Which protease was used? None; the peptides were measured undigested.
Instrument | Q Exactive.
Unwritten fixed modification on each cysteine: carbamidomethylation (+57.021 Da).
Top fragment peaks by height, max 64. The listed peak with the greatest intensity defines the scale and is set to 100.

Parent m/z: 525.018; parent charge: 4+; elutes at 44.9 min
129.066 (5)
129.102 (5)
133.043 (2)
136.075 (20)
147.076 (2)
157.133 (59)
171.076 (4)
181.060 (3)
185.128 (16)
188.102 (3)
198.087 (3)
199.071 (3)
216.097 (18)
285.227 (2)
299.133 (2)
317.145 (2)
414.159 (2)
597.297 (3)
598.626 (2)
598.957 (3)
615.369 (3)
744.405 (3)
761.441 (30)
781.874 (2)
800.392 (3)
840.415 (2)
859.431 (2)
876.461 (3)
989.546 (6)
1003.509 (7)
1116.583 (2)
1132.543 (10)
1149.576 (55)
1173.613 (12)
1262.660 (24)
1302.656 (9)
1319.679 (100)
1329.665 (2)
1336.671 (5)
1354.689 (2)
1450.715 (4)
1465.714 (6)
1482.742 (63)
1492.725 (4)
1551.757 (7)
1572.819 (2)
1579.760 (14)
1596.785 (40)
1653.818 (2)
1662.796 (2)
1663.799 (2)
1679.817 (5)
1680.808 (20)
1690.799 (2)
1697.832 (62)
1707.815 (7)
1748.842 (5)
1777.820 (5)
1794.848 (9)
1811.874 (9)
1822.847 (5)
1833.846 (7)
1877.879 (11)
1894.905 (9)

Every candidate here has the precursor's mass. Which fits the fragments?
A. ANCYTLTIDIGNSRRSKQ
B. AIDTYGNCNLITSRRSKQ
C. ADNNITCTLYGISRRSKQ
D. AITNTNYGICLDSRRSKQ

Answer: D (AITNTNYGICLDSRRSKQ). Match counts for b and y ions: 5 for A, 4 for B, 3 for C and 13 for D.

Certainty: near certain
Annotation: 129.066 = y_1-H2O | 133.043 = C(cam) immonium | 136.075 = Y immonium | 147.076 = y_1 | 157.133 = a_2 | 185.128 = b_2 | 188.102 = TN-CO internal | 198.087 = TN-H2O internal | 216.097 = TN internal | 299.133 = TNT-H2O internal | 317.145 = TNT internal | 597.297 = b_6-H2O | 744.405 = y_6-NH3 | 761.441 = y_6 | 840.415 = y_14-H2O++ | 859.431 = y_7-NH3 | 876.461 = y_7 | 989.546 = y_8 | 1132.543 = y_9-NH3 | 1149.576 = y_9 | 1262.660 = y_10 | 1302.656 = y_11-NH3 | 1319.679 = y_11 | 1465.714 = y_12-NH3 | 1482.742 = y_12 | 1551.757 = a_14 | 1579.760 = b_14 | 1596.785 = y_13 | 1679.817 = y_14-H2O | 1680.808 = y_14-NH3 | 1697.832 = y_14 | 1794.848 = y_15-NH3 | 1811.874 = y_15 | 1894.905 = y_16-H2O